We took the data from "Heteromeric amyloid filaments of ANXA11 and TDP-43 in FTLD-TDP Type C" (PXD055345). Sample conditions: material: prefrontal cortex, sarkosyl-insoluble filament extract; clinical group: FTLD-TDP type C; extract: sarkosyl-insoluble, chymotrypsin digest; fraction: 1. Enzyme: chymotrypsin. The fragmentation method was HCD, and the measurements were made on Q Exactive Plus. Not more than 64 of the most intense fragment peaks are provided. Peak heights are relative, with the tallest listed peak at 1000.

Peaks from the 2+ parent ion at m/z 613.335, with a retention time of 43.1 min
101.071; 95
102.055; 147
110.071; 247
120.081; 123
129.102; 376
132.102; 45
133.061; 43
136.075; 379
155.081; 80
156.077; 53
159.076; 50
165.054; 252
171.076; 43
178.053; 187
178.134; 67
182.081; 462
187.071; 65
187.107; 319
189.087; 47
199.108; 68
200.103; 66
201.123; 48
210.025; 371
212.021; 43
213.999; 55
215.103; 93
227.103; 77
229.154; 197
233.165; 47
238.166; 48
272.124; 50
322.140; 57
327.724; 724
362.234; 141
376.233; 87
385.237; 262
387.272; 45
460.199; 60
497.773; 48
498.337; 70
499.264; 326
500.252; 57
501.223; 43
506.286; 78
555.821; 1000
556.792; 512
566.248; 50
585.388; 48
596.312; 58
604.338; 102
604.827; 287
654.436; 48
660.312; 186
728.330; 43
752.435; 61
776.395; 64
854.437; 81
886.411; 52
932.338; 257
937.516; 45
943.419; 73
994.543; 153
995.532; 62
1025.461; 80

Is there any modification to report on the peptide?
No reportable modification.

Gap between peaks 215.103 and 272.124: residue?
A residue mass of 57.021, that of glycine (G), matches the observed gap of 57.021.

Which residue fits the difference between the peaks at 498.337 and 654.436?
Delta = 156.099; match: arginine (R) (residue mass 156.101).

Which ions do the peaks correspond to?
132.102 y1 +L; 229.154 y2 +P; 498.337 y4 +IR; 654.436 y5 +R; 327.724 y5++; 385.237 y6++ +D; 506.286 y9++ +GGQ; 555.821 y10++ +V; 215.103 b2 +DV; 272.124 b3 +G; 728.330 b7; 499.264 b9++ +IR; 752.435 y6-NH3; 376.233 y6-H2O++; 937.516 y8-NH3; 994.543 y9-NH3; 497.773 y9-NH3++; 187.107 a2; 604.827 precursor-NH3++; 101.071 immonium Q

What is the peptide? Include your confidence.
DVGGQDRIRPL, 99%

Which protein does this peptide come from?
ADP-ribosylation factor 4 (ARF4, P18085), residues 67 to 77.

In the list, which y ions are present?
y1, y2, y4, y5, y6, y9 and y10.

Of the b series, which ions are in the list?
b2, b3, b7 and b9.